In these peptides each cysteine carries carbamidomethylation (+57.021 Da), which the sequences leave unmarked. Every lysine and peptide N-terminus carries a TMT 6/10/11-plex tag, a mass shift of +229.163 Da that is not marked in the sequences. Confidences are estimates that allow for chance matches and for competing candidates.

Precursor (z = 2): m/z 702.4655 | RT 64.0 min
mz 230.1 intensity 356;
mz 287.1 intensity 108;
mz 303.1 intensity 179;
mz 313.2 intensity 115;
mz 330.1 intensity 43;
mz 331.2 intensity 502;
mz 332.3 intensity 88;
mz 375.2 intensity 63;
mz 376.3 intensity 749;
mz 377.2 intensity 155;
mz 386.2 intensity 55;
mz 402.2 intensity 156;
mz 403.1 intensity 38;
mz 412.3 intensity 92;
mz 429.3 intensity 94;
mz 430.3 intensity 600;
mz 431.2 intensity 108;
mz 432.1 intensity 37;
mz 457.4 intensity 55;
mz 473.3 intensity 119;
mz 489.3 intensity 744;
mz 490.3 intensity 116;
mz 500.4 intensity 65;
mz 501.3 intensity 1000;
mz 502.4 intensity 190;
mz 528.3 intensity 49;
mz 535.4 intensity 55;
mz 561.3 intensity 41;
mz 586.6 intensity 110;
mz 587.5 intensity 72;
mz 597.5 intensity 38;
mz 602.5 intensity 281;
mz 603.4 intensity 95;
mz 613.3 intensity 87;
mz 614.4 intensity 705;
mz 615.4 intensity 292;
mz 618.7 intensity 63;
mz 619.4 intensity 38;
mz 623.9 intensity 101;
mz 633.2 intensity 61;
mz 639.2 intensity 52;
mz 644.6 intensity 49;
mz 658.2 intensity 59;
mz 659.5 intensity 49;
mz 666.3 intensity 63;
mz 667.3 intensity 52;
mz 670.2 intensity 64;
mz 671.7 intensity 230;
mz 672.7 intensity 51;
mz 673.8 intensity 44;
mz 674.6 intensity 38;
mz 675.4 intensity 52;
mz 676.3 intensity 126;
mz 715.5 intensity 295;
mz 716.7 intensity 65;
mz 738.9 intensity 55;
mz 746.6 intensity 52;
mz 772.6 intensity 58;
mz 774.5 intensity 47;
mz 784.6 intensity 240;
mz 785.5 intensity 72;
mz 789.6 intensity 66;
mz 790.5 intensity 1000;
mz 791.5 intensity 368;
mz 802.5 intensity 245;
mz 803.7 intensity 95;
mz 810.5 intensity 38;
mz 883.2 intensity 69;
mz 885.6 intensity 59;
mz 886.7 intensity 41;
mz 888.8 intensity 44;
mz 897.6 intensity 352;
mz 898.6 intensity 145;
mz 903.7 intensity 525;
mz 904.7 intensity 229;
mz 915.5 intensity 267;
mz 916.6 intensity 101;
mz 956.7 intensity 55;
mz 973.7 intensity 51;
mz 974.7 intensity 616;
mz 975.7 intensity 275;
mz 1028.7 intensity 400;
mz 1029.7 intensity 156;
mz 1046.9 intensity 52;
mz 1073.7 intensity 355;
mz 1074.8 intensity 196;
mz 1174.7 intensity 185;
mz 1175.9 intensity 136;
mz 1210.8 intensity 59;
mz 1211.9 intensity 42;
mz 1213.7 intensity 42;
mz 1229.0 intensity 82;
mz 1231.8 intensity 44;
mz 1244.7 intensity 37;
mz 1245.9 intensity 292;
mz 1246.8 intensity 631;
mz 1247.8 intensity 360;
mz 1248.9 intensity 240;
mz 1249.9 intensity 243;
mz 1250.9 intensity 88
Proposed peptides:
- TVALTSLLK | 0.99
Modifications: only the fixed ones; Chemical formula: C59[13C]8H120N12[15N]2O17; Calculated mass: 1402.9165 Da; Precursor error: -0.0 ppm; Intensity explained: 68%; Bonds covered: 8 of 8; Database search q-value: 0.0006; Species: Pelagomonas calceolata; Observed mass: 1402.916 Da; Order not fixed by the main ion series: none
Identified fragments: 376.3 (y(1)) | 489.3 (y(2)) | 602.5 (y(3)) | 790.5 (y(5)) | 903.7 (y(6)) | 974.7 (y(7)) | 1073.7 (y(8)) | 331.2 (b(1)) | 430.3 (b(2)) | 501.3 (b(3)) | 614.4 (b(4)) | 715.5 (b(5)) | 802.5 (b(6)) | 915.5 (b(7)) | 1028.7 (b(8)) | 885.6 (y(6)-H2O) | 956.7 (y(7)-H2O) | 412.3 (b(2)-H2O) | 784.6 (b(6)-H2O) | 897.6 (b(7)-H2O) | 303.1 (a(1)) | 402.2 (a(2)) | 473.3 (a(3)) | 774.5 (a(6)) | 377.2 (y(1) 13C) | 431.2 (b(2) 13C) | 490.3 (y(2) 13C) | 502.4 (b(3) 13C) | 603.4 (y(3) 13C) | 615.4 (b(4) 13C) | 716.7 (b(5) 13C) | 785.5 (b(6)-H2O 13C) | 791.5 (y(5) 13C) | 803.7 (b(6) 13C) | 886.7 (y(6)-H2O 13C) | 898.6 (b(7)-H2O 13C) | 904.7 (y(6) 13C) | 916.6 (b(7) 13C) | 975.7 (y(7) 13C) | 1029.7 (b(8) 13C) | 1074.8 (y(8) 13C)

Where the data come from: Organism(s): Pelagomonas calceolata. Experimental condition: strain: CCMP1756; material: cells; medium: Aquil synthetic seawater; mixed conditions: iron replete, deplete and resupply at high and low light, day and night, plus pooled reference; fraction: 4. Digested with trypsin. Instrument and fragmentation method: LTQ Orbitrap Velos, CID. The fragment scans are low resolution (about ±0.5 m/z).